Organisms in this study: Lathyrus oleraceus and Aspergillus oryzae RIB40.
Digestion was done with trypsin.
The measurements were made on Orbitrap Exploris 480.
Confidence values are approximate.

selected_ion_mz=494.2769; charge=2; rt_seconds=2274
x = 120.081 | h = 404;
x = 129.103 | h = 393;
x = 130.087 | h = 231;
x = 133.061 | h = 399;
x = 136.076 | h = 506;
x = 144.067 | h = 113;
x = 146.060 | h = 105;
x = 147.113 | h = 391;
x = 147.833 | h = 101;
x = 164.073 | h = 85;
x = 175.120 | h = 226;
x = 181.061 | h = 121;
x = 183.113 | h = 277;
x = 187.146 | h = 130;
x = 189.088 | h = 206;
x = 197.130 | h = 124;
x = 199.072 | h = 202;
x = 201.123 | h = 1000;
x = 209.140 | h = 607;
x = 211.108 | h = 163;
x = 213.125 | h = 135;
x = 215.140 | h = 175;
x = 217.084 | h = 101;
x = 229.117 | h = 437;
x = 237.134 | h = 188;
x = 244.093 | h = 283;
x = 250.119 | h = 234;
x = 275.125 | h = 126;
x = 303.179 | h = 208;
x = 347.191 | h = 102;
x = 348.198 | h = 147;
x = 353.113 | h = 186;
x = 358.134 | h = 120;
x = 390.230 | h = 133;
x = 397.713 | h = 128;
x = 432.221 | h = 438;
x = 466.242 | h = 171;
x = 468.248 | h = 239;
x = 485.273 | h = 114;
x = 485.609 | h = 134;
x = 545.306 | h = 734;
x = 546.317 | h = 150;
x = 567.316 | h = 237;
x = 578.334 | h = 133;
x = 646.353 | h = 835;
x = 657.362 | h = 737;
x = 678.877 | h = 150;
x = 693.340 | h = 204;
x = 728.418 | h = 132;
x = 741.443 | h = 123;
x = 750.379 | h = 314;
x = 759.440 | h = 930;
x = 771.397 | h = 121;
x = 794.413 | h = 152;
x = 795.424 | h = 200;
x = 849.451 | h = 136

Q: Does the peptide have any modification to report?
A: No modification to report.

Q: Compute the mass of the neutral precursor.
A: Multiplying (m/z − 1.00728) by 2 gives a neutral mass of 986.539 Da.

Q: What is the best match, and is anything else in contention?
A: EVLTLEQR (99%)

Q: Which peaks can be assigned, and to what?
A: y1 at 175.120; y2 at 303.179; y3 at 432.221; y4 at 545.306; y5 at 646.353; y6 at 759.440; b2 at 229.117; b2-H2O at 211.108; b7-H2O at 795.424; a2 at 201.123; parent-H2O++ at 485.273

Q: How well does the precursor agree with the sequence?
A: Error -0.4 ppm vs. calculated m/z 494.2771.